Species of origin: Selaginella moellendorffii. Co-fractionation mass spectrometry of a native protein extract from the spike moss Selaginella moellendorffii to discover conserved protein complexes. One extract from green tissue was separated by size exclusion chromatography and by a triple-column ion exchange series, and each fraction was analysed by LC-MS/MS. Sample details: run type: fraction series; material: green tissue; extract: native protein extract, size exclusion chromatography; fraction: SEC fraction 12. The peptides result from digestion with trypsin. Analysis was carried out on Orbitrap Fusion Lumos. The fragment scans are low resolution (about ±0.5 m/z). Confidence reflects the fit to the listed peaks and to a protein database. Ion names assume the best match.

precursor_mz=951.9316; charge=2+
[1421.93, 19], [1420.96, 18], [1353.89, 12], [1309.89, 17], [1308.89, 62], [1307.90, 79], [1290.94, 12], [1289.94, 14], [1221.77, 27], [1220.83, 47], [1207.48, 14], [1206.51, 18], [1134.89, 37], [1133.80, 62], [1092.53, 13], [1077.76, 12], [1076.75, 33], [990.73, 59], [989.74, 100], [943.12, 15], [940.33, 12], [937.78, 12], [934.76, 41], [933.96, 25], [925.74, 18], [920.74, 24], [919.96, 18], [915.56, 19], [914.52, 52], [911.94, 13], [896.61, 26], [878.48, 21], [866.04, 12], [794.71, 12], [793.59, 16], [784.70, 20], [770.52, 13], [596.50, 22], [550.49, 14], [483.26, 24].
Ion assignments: 550.49 [y4] | 793.59 [y6] | 989.74 [y8] | 1076.75 [y9] | 1133.80 [y10] | 1220.83 [y11] | 1307.90 [y12] | 1420.96 [y13] | 784.70 [y14^2] | 866.04 [y15^2] | 483.26 [b4] | 596.50 [b5] | 770.52 [b7] | 914.52 [b9] | 1353.89 [b13] | 896.61 [b9-18] | 943.12 [precursor-18^2] | 915.56 [b9 M+1] | 990.73 [y8 M+1] | 1077.76 [y9 M+1] | 1134.89 [y10 M+1] | 1221.77 [y11 M+1] | 1308.89 [y12 M+1] | 1421.93 [y13 M+1]
Assignment: DGYM(+15.99)ISSGSPVNEFIDR
Estimated confidence: very strong
Formula: C81H123N21O30S
Theoretical neutral mass: 1901.8465 Da
Error: +1.1 ppm
Intensity explained: 74%
Bond coverage: 10 of 16
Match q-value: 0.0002
Observed mass: 1901.849 Da
Order not shown by the fragments: D1-G2, P10-V11, N12-E13, F14-R17